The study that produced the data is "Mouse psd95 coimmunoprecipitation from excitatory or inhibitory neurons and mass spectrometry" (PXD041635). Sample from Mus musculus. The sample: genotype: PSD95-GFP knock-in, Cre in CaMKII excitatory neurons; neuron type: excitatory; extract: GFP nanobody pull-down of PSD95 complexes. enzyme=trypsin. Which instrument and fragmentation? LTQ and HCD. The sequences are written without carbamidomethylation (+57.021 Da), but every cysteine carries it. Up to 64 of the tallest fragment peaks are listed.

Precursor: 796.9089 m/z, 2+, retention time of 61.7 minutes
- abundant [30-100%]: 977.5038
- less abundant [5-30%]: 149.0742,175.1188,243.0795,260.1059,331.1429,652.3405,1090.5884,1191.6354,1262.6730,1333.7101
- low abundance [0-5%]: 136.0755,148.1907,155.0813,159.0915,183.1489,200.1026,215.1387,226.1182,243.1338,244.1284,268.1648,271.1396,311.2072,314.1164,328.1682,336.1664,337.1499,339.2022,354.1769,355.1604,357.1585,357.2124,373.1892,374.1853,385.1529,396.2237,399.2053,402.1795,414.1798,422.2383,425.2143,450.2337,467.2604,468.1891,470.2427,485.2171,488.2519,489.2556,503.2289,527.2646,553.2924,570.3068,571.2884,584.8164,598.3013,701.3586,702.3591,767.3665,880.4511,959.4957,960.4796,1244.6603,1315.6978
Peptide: MQAATLPLDNISYR (confidence 99%)
Mods: none
Monoisotopic mass: 1591.8028 Da
Intensity explained: 83%
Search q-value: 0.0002
Residues whose order the peaks leave open: M1-Q2, N10-I11, S12-Y13
Peaks accounted for:
mz,ion
175.1188,y1
425.2143,y3
652.3405,y5
767.3665,y6
880.4511,y7
977.5038,y8
489.2556,y8 2+
1090.5884,y9
1191.6354,y10
1262.6730,y11
1333.7101,y12
260.1059,b2
331.1429,b3
402.1795,b4
503.2289,b5
959.4957,y8-H2O
960.4796,y8-NH3
1244.6603,y11-H2O
1315.6978,y12-H2O
243.0795,b2-NH3
314.1164,b3-NH3
385.1529,b4-NH3
485.2171,b5-H2O
598.3013,b6-H2O
374.1853,a4
200.1026,internal QA
215.1387,internal TL
226.1182,internal AAT-H2O
244.1284,internal AAT
271.1396,internal QAA
357.2124,internal AATL
136.0755,imm. Y